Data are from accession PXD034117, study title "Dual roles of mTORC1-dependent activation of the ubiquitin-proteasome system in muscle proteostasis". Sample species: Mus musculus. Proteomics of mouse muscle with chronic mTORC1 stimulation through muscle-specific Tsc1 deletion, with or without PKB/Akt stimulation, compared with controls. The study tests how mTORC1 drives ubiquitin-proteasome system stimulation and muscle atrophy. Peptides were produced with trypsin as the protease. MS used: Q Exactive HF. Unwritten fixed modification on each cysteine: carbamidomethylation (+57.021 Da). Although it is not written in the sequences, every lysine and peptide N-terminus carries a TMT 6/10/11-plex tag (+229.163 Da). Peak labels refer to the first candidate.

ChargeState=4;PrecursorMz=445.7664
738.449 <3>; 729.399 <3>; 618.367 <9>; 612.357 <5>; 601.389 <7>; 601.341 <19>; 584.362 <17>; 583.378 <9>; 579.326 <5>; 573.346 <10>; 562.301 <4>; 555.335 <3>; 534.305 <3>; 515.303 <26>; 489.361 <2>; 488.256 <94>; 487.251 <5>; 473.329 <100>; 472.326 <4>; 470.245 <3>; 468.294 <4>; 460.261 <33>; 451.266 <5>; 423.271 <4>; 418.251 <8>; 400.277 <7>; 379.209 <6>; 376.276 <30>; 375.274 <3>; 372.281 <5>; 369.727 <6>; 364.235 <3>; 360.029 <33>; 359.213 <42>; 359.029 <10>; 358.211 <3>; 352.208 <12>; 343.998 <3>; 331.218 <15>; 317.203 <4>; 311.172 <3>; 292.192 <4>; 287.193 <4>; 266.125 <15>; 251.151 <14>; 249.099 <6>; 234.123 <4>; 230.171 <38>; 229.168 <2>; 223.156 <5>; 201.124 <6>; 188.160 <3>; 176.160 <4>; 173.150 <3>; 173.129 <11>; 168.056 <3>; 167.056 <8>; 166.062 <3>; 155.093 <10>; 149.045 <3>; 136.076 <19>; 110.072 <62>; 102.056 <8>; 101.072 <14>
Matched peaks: y1 376.276, y2 473.329, y3 601.389, y4 738.449, y4^2 369.727, b1 359.213, b2 488.256, b3 601.341, b4 729.399, y3-H2O 583.378, y3-NH3 584.362, b2-H2O 470.245, a1 331.218, a2 460.261, a3 573.346, internal SL-CO 173.129, internal SL 201.124, internal LH-CO 223.156, internal LH 251.151, internal HQ 266.125, internal LLH 364.235, internal LHQ 379.209, internal SLLH 451.266, imm. Q 101.072, imm. E 102.056, imm. H 110.072, cleaved tag 230.171
Peptide call: EELQSLLHQPK
Estimated confidence: high
Elemental formula: C74[13C]8H136N18[15N]2O23
Bonds covered: 8 of 10
Protein: Pre-B-cell leukemia transcription factor-interacting protein 1 (Pbxip1, Q3TVI8)
Order not fixed by the main ion series: S5-L7